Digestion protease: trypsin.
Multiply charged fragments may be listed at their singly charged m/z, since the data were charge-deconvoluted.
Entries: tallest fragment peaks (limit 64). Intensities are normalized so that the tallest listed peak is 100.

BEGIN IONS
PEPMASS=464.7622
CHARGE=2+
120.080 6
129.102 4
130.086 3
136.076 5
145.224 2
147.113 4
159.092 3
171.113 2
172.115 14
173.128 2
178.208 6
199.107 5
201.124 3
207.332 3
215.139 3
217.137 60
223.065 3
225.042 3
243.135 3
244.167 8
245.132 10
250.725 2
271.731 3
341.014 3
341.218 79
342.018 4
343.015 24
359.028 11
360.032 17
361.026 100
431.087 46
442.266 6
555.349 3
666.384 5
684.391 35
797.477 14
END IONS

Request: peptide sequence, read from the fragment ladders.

Precursor at m/z 464.7622 and 2+, hence neutral mass 927.510 Da.

The y series is read from the C-terminus and starts from water plus a proton (19.018):
y1 147.113: +128.095 = K
y2 244.167: +97.054 = P
y3 341.218: +97.051 = P
y4 442.266: +101.048 = T
y5 555.349: +113.083 = L/I
y6 684.391: +129.042 = E
y7 797.477: +113.086 = L/I
Taking the last y ion from MH+ leaves 131.04 = M

The sequence assigned to this spectrum is MLELTPPK, and its computed mass is 927.510 Da. The steps do not tell L from I, so the letters chosen there are not shown by the ladders.

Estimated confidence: 99%
Peak annotations: {"147.113": "y1", "244.167": "y2", "341.218": "y3", "442.266": "y4", "555.349": "y5", "684.391": "y6", "797.477": "y7", "245.132": "b2", "129.102": "y1-H2O", "130.086": "y1-NH3", "666.384": "y6-H2O", "217.137": "a2", "171.113": "int. TP-CO", "199.107": "int. TP", "215.139": "int. LT", "243.135": "int. LE"}